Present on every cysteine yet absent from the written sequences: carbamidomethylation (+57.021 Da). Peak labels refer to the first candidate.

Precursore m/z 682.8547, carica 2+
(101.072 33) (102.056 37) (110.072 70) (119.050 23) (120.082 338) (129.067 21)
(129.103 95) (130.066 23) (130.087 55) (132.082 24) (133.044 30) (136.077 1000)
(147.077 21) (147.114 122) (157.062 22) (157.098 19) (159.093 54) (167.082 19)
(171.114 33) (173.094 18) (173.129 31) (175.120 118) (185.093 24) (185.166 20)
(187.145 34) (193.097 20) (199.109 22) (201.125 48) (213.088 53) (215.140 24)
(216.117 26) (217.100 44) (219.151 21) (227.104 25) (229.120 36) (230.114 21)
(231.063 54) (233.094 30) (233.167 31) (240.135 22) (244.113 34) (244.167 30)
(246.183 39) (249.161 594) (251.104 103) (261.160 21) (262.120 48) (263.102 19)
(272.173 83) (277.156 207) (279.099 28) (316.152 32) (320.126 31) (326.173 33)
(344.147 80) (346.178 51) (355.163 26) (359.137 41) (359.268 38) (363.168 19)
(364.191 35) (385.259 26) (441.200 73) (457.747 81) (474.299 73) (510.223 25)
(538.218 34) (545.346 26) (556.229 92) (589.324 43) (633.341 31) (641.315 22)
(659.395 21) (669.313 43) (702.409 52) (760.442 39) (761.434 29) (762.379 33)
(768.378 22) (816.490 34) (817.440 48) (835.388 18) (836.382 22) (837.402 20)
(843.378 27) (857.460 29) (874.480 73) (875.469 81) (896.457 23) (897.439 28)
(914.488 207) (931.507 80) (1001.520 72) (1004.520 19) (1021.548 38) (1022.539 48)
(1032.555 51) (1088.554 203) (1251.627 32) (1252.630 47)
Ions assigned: y1 +K (147.114), y2 +V (246.183), y3 +L (359.268), y4 +D (474.299), y5 +D (589.324), y6 +L (702.409), y7 +D (817.440), y8 +P (914.488), y8(2+) (457.747), y9 +S (1001.520), y10 +S (1088.554), y11 +Y (1251.627), b2 +LY (277.156), b3 +S (364.191), y1-H2O (129.103), y1-NH3 (130.087), b3-H2O (346.178), a2 (249.161), internal SP-CO (157.098), internal SP-H2O (167.082), internal SP (185.093), internal DL-CO (201.125), internal PD (213.088), internal DL (229.120), internal YS-H2O (233.094), internal YS (251.104), internal PDL (326.173), internal PDLD (441.200), internal PDLDD (556.229), internal PDLDDL (669.313), immonium Y (136.077), y11 13C (1252.630)
Peptide matches:
1) LYSSPDLDDLVK, 99%
PTMs: none
Formula: C61H97N13O22
Precursor mass error: +5.7 ppm
Protein: Vacuolar protein sorting-associated protein 1 (VPS1, A0A1D8PN45)
Position in protein: 653-664
Precursor neutral mass: 1363.695 Da
Probable second peptide in the scan: DDLFNTNASIVR (2+), giving y1 (175.120), b2 (231.063), b3 (344.147), y5 (545.346), y8 (874.480), y9 (1021.548)

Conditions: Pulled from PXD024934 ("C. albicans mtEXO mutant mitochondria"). The sample comes from Candida albicans. Conditions of this sample: material: isolated mitochondria; extract: FASP trypsin digest. Enzymatic digestion was performed using trypsin. Mass spectrometer: LTQ Orbitrap Elite. Fragmentation method: HCD.